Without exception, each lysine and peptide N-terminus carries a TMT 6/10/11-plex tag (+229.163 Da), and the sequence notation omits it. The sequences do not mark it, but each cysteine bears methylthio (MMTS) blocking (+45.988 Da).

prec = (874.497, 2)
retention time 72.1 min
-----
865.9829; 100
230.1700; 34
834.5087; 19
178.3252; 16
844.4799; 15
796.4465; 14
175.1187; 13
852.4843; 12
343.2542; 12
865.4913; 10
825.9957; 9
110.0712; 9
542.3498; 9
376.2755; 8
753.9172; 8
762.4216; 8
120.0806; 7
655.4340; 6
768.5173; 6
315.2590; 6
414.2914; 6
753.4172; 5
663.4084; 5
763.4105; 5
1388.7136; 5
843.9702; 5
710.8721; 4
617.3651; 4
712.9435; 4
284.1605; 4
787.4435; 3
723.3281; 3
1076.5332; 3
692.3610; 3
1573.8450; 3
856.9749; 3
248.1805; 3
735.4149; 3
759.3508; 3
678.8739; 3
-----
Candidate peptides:
1. LAQLITRTQAVCR, 50%
2. LAQIITRTQAVCR, 50%
Observed mass: 1746.979 Da
Peak identities under the best match:
-----
865.9829; 100 <p-17^2>
230.1700; 34 <tag ion>
834.5087; 19 <?>
178.3252; 16 <?>
844.4799; 15 <?>
796.4465; 14 <?>
175.1187; 13 <y1>
852.4843; 12 <?>
343.2542; 12 <b1>
865.4913; 10 <p-18^2>
825.9957; 9 <?>
110.0712; 9 <?>
542.3498; 9 <b3>
376.2755; 8 <?>
753.9172; 8 <?>
762.4216; 8 <?>
120.0806; 7 <?>
655.4340; 6 <b4>
768.5173; 6 <b5>
315.2590; 6 <a1>
414.2914; 6 <b2>
753.4172; 5 <?>
663.4084; 5 <b10^2>
763.4105; 5 <?>
1388.7136; 5 <y12-17>
843.9702; 5 <?>
710.8721; 4 <?>
617.3651; 4 <?>
712.9435; 4 <b11^2>
284.1605; 4 <?>
787.4435; 3 <b12^2>
723.3281; 3 <y6>
1076.5332; 3 <y9-17>
692.3610; 3 <?>
1573.8450; 3 <?>
856.9749; 3 <?>
248.1805; 3 <?>
735.4149; 3 <?>
759.3508; 3 <?>
678.8739; 3 <?>
-----

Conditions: Organism: Mus musculus. Sample details: strain: C57BL/6J; material: quadriceps muscle; extract: TiO2 phosphopeptide enrichment (acetyl-lysine flow-through); sex: male; mixed groups: young, aged, aged + Corylin, pooled reference. Cleavage enzyme: trypsin. The measurements were made on Orbitrap Fusion Lumos.